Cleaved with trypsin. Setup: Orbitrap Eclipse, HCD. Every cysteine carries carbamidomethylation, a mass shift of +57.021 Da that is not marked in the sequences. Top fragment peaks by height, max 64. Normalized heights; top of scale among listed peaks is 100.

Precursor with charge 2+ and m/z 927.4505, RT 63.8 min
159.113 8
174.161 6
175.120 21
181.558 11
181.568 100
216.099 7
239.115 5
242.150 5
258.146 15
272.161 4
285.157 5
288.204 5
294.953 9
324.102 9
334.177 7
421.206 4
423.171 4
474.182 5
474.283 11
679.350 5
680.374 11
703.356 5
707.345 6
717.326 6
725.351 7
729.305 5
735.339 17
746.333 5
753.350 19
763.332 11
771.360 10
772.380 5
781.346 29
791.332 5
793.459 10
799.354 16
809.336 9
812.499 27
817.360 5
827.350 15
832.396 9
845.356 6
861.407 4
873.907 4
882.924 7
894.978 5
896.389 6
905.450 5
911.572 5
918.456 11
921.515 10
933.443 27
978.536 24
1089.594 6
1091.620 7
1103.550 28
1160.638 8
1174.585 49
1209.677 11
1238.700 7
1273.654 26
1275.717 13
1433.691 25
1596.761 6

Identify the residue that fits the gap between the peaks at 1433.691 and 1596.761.
Measured gap 163.070 versus residue mass 163.063: a match to tyrosine (Y).

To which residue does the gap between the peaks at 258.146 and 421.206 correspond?
Delta = 163.060; match: tyrosine (Y) (residue mass 163.063).

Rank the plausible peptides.
SGIYCVAK(ac)TENDWIR [confident]

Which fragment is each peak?
1174.585 is y9; 1103.550 is y8; 933.443 is y7; 1273.654 is y10; 1433.691 is y11; 175.120 is y1; 258.146 is b3; 474.283 is y3; 832.396 is y6; 334.177 is int(GIY); 1596.761 is y12; 703.356 is y5; 288.204 is y2; 423.171 is int(YCV); 421.206 is b4